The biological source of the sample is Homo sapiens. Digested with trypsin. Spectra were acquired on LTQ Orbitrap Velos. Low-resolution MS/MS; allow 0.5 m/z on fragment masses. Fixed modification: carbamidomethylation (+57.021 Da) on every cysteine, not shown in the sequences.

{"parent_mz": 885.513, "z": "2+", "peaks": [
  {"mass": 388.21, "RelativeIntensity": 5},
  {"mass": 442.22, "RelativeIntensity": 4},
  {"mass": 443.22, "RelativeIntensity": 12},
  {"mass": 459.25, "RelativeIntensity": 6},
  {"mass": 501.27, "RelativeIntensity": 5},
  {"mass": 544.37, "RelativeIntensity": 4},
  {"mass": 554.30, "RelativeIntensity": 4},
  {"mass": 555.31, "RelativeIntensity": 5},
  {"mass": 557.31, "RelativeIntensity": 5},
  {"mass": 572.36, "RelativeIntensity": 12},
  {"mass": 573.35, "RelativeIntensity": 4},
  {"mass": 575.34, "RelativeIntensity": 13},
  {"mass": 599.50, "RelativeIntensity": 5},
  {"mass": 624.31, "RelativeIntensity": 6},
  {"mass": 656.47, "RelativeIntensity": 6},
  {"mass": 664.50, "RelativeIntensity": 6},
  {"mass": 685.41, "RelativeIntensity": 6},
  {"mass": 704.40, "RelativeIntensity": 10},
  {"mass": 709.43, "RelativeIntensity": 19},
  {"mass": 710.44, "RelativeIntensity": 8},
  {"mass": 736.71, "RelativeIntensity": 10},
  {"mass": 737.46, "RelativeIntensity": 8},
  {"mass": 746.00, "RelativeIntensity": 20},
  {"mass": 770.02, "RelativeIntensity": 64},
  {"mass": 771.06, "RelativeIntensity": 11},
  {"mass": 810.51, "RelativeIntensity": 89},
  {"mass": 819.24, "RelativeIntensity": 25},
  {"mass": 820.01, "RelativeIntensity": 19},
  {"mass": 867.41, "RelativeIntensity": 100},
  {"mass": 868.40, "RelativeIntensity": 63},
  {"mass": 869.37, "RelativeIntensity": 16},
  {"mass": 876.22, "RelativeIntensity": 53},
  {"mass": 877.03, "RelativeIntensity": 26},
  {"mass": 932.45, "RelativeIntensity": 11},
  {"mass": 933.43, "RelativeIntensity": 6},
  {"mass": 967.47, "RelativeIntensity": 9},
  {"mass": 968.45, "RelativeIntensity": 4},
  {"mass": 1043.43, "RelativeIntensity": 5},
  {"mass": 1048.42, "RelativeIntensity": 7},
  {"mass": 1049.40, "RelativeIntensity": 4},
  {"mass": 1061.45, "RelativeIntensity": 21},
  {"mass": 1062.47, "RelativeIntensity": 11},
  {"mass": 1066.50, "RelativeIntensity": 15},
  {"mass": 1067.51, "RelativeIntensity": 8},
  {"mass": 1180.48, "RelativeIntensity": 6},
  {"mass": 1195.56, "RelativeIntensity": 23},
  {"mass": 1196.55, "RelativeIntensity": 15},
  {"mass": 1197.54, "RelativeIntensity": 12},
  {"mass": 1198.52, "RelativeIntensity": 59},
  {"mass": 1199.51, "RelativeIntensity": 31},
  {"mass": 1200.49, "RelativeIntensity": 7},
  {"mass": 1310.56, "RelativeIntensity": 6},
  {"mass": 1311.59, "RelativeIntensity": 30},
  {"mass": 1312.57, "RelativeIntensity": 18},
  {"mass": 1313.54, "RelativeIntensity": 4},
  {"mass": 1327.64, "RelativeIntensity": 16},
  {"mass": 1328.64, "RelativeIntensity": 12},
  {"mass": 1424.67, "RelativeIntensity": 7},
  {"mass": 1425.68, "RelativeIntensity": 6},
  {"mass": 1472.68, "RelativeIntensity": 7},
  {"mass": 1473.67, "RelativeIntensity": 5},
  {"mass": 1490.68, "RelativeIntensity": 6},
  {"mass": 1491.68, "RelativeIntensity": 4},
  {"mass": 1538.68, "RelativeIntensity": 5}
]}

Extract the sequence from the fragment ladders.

From precursor m/z 885.513 and charge 2+, the neutral mass comes to 1769.011 Da.

Beginning at water plus a proton (19.018), read the y ions from the C-terminus:
y? 443.22: +424.20 = a gap of unknown composition
y? 575.34: +132.12 = a gap of unknown composition
y? 704.40: +129.06 = E
y? 932.45: +228.05 = a gap consistent with D + L/I, or E + V, or M + P, or N + N
y? 1061.45: +129.00 = E
y? 1198.52: +137.07 = H
y? 1311.59: +113.07 = L/I
y? 1424.67: +113.08 = L/I
y? 1538.68: +114.01 = N
Interval from the last y ion to the full peptide (MH+): 231.34 = a gap consistent with A + C(+57.02)

The b-ion series, read from the N-terminus, with a start of 1.007 (one proton):
b? 459.25: +458.24 = a gap of unknown composition
b? 572.36: +113.11 = L/I
b? 709.43: +137.07 = H
b? 967.47: +258.04 = a mass that would fit E + E
b? 1066.50: +99.03 = V
b? 1195.56: +129.06 = E
b? 1327.64: +132.08 = a gap of unknown composition
b? 1490.68: +163.04 = Y
Last b ion to whole peptide (MH+, less water): 261.33 = a gap consistent with C(+57.02) + T, or F + N, or M(+15.99) + N

Given the precursor mass, the b ion at 967.47 and the y ion at 932.45 break bonds that are 128.89 apart: E

From these steps alone: [231.34]NLLHEEVE[132.08]Y[261.33]. L = Leu or Ile.

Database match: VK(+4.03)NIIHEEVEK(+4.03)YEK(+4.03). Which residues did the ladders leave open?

The gap of 231.34 is VK(+4.03), calculated 231.188.
The gap of 132.08 is K(+4.03), calculated 132.120.
The gap of 261.33 is EK(+4.03), calculated 261.163.
The whole peptide comes to 1769.011 Da, against 1769.011 measured.

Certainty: 98%
Marked peaks: y3 +YEK(+4.03) (443.22), y4 +K(+4.03) (575.34), y5 +E (704.40), y7 +EV (932.45), y8 +E (1061.45), y9 +H (1198.52), y10 +I (1311.59), y10^2 (656.47), y11 +I (1424.67), y12 +N (1538.68), y12^2 (770.02), b4 (459.25), b5 +I (572.36), b6 +H (709.43), b8 +EE (967.47), b9 +V (1066.50), b10 +E (1195.56), b11 +K(+4.03) (1327.64), b12 +Y (1490.68), b12^2 (746.00), b13^2 +E (810.51), y4-18 (557.31), y8-18 (1043.43), y9-18 (1180.48), b4-17 (442.22), b5-18 (554.30), b5-17 (555.31), b9-18 (1048.42), b12-18 (1472.68), a5 (544.37), prec-18^2 (876.22), b5 13C (573.35), b6 13C (710.44), y7 13C (933.43), b8 13C (968.45), b9-18 13C (1049.40), y8 13C (1062.47), b9 13C (1067.51), b10 13C (1196.55), y9 13C (1199.51), y10 13C (1312.57), b11 13C (1328.64), y11 13C (1425.68), b12 13C (1491.68)